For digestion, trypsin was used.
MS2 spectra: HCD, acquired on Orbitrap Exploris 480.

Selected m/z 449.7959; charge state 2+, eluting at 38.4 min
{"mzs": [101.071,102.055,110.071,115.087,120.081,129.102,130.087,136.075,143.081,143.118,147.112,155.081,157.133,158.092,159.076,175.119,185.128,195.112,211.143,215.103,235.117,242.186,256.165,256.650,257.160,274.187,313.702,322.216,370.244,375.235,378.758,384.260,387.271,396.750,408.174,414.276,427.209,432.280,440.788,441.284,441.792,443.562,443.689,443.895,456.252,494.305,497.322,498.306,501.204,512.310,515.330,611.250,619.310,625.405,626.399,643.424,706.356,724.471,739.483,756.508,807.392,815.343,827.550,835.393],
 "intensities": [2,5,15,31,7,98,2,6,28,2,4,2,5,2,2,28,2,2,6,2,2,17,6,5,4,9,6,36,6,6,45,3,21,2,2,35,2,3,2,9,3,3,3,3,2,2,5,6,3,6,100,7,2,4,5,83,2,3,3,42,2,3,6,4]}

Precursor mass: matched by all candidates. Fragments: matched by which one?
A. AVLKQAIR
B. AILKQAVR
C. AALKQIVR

C.

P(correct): 99%
Peak labels: 101.071 -> imm. Q, 115.087 -> a2, 143.081 -> b2, 157.133 -> internal AL-CO, 158.092 -> y1-NH3, 175.119 -> y1, 185.128 -> internal AL, 242.186 -> internal LK, 256.165 -> b3, 257.160 -> y2-NH3, 274.187 -> y2, 313.702 -> y5-NH3^2, 322.216 -> y5^2, 370.244 -> y3-NH3, 378.758 -> y6^2, 384.260 -> b4, 387.271 -> y3, 414.276 -> y7^2, 440.788 -> prec-H2O^2, 441.284 -> prec-NH3^2, 494.305 -> b5-H2O, 497.322 -> y4-H2O, 498.306 -> y4-NH3, 515.330 -> y4, 625.405 -> b6, 626.399 -> y5-NH3, 643.424 -> y5, 724.471 -> b7, 739.483 -> y6-NH3, 756.508 -> y6, 827.550 -> y7